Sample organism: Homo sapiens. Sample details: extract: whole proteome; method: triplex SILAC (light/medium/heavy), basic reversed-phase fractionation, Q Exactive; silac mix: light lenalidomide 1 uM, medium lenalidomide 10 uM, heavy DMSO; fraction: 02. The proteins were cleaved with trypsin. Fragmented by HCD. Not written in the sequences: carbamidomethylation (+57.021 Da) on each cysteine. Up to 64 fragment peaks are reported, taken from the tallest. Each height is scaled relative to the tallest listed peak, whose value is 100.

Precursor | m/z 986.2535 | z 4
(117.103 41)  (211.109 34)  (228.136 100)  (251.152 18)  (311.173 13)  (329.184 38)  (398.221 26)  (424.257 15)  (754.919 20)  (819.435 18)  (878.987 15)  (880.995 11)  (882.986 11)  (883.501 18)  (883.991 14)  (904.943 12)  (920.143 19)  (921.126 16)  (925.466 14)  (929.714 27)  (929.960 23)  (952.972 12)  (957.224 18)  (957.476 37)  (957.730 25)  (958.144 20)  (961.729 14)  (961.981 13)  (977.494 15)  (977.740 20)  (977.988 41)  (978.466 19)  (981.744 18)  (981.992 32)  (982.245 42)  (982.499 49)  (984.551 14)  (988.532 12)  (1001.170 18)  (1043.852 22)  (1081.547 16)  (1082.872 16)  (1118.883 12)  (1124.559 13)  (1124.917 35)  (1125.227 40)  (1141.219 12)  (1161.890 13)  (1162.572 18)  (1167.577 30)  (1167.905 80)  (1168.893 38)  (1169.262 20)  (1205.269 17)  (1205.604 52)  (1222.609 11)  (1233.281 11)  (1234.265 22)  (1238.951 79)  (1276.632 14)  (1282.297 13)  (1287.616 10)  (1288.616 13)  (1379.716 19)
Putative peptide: VQTLEELEELGKEECFQNKELPRPVLEGQQSER [very likely, 90%]
Theoretical neutral mass: 3940.9477 Da | Precursor mass error: +9.4 ppm | Matched intensity: 46% | Bond coverage: 9 of 32 | Species: Homo sapiens | Stretches of unproven order: V1-Q2, E8-E13, E14-K19, L21-R33
What each peak is: 228.136 = b2 | 1167.905 = y29^3+ isotope | 1238.951 = y31^3+ | 1205.604 = y30^3+ isotope | 982.499 = parent-NH3^4+ 2nd isotope | 982.245 = parent-NH3^4+ isotope | 329.184 = b3 | 211.109 = b2-NH3 | 981.992 = parent-NH3^4+ | 1167.577 = y29^3+ | 1043.852 = y26^3+ | 754.919 = y13^2+ | 819.435 = y14^2+ | 981.744 = parent-H2O^4+ | 1205.269 = y30^3+ | 1081.547 = y27^3+ | 424.257 = b4-H2O | 925.466 = b8-NH3 | 311.173 = b3-H2O | 1124.559 = y28^3+ | 1222.609 = y20^2+